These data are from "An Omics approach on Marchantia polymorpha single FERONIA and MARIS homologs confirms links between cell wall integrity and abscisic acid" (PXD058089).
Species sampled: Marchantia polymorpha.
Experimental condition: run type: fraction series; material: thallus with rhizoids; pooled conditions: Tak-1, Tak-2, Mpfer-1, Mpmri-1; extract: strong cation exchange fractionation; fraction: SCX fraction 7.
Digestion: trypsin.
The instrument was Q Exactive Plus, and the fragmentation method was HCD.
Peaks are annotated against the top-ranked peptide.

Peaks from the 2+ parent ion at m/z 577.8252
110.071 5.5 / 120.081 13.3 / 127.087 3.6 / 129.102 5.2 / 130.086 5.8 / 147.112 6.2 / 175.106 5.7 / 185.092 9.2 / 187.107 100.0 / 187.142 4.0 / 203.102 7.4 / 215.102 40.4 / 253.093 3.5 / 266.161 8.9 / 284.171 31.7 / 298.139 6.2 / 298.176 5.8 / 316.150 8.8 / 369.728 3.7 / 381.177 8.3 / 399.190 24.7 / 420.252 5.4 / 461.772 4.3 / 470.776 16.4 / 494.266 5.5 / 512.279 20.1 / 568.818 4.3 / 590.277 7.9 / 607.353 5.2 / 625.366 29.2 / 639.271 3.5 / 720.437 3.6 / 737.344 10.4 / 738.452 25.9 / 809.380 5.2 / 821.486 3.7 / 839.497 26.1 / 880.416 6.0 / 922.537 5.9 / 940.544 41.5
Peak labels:
m/z 147.112: y1
m/z 284.171: y2
m/z 512.279: y4
m/z 625.366: y5
m/z 738.452: y6
m/z 369.728: y6^2+
m/z 839.497: y7
m/z 420.252: y7^2+
m/z 940.544: y8
m/z 470.776: y8^2+
m/z 215.102: b2
m/z 316.150: b3
m/z 129.102: y1-H2O
m/z 130.086: y1-NH3
m/z 266.161: y2-H2O
m/z 607.353: y5-H2O
m/z 720.437: y6-H2O
m/z 821.486: y7-H2O
m/z 922.537: y8-H2O
m/z 461.772: y8-H2O^2+
m/z 298.139: b3-H2O
m/z 399.190: b4-H2O
m/z 187.107: a2
m/z 568.818: precursor-H2O^2+
m/z 175.106: int. TT-CO
m/z 185.092: int. TT-H2O
m/z 203.102: int. TT
m/z 253.093: int. DH
m/z 110.071: imm(H)
ID: DVTTLLLDHK, probability 0.99
Modified residues: none
Precursor mass error: +1.3 ppm
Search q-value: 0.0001
Source protein: adenine phosphoribosyltransferase (AXG93_2446s1210, A0A176W6W9)
Location: 34-43
Organism: Marchantia polymorpha
Precursor neutral mass: 1153.636 Da
Stretches of unproven order: D1-V2, L7-D8